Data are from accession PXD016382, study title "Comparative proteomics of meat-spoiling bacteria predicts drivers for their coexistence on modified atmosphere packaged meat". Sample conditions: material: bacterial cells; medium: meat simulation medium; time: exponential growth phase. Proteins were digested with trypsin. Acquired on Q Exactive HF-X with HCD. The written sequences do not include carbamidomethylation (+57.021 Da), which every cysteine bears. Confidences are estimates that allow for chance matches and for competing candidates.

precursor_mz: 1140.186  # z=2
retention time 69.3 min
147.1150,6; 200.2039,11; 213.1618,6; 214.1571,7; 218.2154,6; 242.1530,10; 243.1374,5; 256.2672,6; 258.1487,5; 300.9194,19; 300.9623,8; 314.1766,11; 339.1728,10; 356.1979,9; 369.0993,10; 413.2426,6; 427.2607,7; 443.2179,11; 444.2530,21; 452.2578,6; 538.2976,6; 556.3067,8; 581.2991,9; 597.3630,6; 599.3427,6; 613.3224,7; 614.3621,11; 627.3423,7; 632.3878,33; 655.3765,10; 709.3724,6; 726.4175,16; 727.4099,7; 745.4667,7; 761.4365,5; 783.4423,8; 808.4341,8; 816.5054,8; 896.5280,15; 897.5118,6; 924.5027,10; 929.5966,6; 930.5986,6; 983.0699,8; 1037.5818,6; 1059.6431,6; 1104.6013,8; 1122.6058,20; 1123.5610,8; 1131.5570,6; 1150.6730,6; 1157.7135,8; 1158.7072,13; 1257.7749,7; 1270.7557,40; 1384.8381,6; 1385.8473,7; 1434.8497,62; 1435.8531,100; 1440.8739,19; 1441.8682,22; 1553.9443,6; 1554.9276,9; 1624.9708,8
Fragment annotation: 147.1150 = y1, 242.1530 = ALG internal, 243.1374 = b2, 258.1487 = y2-H2O, 314.1766 = b3, 413.2426 = AEIV internal, 427.2607 = LAEI internal, 443.2179 = b4, 444.2530 = y4, 538.2976 = b5-H2O, 556.3067 = b5, 614.3621 = y6, 655.3765 = b6, 726.4175 = b7, 761.4365 = y7, 896.5280 = b9, 1270.7557 = y12, 1440.8739 = y14, 1441.8682 = y14 13C, 1553.9443 = y15, 1624.9708 = y16
Rank 1: ELAEIVALGIPSVILFGLPAEK, 98%
PTMs: none | Chemical formula: C108H179N23O30 | Backbone bonds with an ion: 13 of 21 | Protein match: Delta-aminolevulinic acid dehydratase (hemB, A0A291KIZ4) | Protein positions: 69-90 | Protein's organism: Brochothrix thermosphacta